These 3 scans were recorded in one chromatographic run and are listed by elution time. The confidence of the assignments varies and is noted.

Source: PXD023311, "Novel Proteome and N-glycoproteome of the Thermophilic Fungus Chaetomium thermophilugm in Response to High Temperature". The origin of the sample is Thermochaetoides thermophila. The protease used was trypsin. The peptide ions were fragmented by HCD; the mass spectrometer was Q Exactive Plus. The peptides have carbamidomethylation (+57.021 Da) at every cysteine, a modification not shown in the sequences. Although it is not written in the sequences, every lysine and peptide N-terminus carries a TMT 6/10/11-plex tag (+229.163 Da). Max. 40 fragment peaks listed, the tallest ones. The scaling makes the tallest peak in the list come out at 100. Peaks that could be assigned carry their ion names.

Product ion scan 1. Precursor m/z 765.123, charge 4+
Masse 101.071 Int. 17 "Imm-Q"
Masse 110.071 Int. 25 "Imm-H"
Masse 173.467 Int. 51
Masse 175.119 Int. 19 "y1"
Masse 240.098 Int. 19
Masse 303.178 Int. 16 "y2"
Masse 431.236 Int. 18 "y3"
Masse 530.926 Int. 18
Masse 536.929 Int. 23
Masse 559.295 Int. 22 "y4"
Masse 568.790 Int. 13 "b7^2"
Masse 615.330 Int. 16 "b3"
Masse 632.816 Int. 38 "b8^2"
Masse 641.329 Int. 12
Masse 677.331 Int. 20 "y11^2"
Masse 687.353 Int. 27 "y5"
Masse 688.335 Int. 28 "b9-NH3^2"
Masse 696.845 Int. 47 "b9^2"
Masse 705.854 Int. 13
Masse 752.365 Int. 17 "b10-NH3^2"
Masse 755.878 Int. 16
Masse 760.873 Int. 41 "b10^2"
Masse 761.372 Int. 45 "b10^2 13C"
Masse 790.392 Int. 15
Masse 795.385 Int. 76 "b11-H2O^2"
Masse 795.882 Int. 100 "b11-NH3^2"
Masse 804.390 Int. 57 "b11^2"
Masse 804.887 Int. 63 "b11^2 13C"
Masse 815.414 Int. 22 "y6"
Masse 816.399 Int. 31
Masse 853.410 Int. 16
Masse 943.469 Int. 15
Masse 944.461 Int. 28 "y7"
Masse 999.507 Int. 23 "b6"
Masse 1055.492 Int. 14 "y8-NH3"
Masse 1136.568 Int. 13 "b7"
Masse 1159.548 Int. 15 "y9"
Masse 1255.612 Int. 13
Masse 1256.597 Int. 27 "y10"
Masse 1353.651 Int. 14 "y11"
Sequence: QQEQQQHQQQSPPPSQQ(deam)QQQQQR [less likely, 30%]; alternatively QQEQQQHQQQSPPPSQQQ(deam)QQQQR [less likely, 25%]; alternatively QQEQQQHQQQSPPPSQ(deam)QQQQQQR [less likely, 20%]; alternatively QQEQQQHQQQSPPPSQQQQ(deam)QQQR [less likely, 20%]
The fragments leave the site open.
From protein: Mitochondrial respiratory chain complexes assembly protein rca1-like protein (CTHT_0029080, G0S820)

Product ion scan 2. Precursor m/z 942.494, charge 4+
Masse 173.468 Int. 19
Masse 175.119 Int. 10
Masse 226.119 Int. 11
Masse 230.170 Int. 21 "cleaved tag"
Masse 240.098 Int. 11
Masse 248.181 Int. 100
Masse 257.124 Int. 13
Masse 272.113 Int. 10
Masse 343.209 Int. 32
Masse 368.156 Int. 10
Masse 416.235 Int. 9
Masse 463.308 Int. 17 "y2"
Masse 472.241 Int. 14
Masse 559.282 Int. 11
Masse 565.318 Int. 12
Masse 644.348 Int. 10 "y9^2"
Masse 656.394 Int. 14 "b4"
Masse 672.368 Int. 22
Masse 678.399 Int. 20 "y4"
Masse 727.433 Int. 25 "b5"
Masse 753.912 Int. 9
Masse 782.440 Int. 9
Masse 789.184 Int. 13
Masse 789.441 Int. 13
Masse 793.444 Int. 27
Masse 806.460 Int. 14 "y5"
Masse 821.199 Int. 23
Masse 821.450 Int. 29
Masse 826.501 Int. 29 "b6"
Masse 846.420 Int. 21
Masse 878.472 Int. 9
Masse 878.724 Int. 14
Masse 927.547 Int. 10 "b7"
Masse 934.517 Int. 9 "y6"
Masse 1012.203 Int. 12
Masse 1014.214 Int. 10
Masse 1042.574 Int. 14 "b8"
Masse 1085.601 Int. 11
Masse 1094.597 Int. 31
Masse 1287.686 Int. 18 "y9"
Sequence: LANQAVTN(deam)LAQTQQQQQQQQPQQQQSQSK [more likely than not, 75%]; alternatively something unlisted [less likely, 25%]

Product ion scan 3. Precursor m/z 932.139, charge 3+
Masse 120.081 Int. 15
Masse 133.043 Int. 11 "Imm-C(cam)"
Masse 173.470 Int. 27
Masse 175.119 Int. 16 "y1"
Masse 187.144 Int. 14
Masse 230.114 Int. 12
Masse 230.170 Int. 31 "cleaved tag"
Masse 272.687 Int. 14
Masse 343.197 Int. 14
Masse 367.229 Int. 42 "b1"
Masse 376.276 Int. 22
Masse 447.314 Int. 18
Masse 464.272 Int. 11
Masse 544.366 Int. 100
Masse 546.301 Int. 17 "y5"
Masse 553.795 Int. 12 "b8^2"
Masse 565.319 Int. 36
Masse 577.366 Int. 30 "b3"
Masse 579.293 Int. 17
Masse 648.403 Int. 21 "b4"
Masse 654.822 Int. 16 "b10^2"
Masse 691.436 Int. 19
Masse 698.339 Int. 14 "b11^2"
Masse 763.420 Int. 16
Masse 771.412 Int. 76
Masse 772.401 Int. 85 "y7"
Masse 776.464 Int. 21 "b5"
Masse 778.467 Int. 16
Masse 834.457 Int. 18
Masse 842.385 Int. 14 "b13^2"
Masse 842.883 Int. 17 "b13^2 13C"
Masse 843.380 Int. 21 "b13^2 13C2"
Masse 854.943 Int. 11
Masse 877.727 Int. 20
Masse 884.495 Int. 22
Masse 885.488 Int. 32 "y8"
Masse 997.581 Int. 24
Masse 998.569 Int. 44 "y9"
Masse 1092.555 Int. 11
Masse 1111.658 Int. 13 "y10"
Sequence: HPIAQTNDSDSCQIIIPQ(deam)SQVGR [about even, 50%]; alternatively HPIAQTNDSDSCQIIIPQSQVGR with an M+1 precursor [less likely, 35%]; alternatively HPIAQTNDSDSCQ(deam)IIIPQSQVGR [less likely, 5%]
From protein: Rab GDP dissociation inhibitor (CTHT_0029670, G0S8F2)